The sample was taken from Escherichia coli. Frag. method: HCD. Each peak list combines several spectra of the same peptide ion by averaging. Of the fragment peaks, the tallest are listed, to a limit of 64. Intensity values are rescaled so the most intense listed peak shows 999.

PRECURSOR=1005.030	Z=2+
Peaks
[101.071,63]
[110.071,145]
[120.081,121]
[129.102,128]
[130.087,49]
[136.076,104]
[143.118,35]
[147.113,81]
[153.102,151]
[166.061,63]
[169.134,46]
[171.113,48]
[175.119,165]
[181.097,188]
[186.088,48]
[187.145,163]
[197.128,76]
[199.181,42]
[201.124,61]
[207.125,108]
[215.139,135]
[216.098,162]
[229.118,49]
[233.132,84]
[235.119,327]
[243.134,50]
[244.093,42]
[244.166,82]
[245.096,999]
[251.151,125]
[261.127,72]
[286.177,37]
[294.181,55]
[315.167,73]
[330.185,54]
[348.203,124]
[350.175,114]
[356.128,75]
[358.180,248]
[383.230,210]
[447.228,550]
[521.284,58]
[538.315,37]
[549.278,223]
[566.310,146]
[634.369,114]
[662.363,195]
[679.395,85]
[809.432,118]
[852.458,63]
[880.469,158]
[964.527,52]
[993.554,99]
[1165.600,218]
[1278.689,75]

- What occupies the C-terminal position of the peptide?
  That is alanine (A).

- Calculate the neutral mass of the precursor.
  A neutral mass of 2008.045 Da follows from (m/z − 1.00728) × 2.

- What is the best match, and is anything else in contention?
  TNVPHIFAIGDIVGQPM[+15.9949]LA
Probability: 99%

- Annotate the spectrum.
  447.228 -> y4+, 358.180 -> internal PM[+15.9949]L, 549.278 -> b5+, 1165.600 -> b11+, 383.230 -> y4-CH4SO+, 662.363 -> b6+, 216.098 -> b2+, 880.469 -> b8+, 566.310 -> internal PHIFA, 110.071 -> Imm-H, 348.203 -> internal PHI, 120.081 -> Imm-F, 809.432 -> b7+, 350.175 -> y3+, 634.369 -> a6+, 993.554 -> b9+, 679.395 -> internal PHIFAI, 1278.689 -> b12+, 315.167 -> b3+, 101.071 -> Imm-Q, 521.284 -> a5+, 286.177 -> y3-CH4SO+

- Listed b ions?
  b2, b3, b5, b6, b7, b8, b9, b11 and b12.